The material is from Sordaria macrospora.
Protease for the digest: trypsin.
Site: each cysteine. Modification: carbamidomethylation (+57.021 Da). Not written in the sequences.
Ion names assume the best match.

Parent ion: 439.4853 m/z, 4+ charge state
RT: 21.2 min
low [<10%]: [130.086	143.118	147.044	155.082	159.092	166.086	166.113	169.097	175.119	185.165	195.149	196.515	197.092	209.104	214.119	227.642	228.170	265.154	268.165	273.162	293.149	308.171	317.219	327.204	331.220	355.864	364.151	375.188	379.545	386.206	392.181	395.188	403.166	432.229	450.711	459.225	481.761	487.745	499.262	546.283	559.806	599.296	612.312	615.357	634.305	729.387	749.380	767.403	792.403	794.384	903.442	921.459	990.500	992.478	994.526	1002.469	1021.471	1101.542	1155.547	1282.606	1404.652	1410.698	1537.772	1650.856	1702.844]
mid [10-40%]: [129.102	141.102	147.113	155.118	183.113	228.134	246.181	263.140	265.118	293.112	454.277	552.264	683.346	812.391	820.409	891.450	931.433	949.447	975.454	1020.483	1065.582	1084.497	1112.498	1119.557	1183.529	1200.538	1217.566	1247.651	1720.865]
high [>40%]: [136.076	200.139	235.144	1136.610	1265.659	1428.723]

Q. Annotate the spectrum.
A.
| m/z | ion |
|---|---|
| 129.10 | y1-H2O |
| 130.09 | y1-NH3 |
| 136.08 | imm. Y |
| 147.11 | y1 |
| 200.14 | a2 |
| 209.10 | internal HA |
| 214.12 | internal AAA |
| 227.64 | y4^2 |
| 228.13 | b2 |
| 228.17 | y2-H2O |
| 235.14 | internal VY-CO |
| 246.18 | y2 |
| 263.14 | internal VY |
| 265.12 | internal YE-CO |
| 293.11 | internal YE |
| 308.17 | internal HAV |
| 317.22 | y3 |
| 327.20 | b3 |
| 355.86 | y10^3 |
| 364.15 | internal YEA |
| 379.55 | y11^3 |
| 392.18 | internal VYE |
| 454.28 | y4 |
| 559.81 | y11-H2O^2 |
| 767.40 | y7 |
| 1065.58 | y10 |
| 1136.61 | y11 |
| 1247.65 | y12-H2O |
| 1265.66 | y12 |
| 1410.70 | y13-H2O |
| 1428.72 | y13 |

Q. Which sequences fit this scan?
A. NIVYEAAARPTDHAVK - 0.99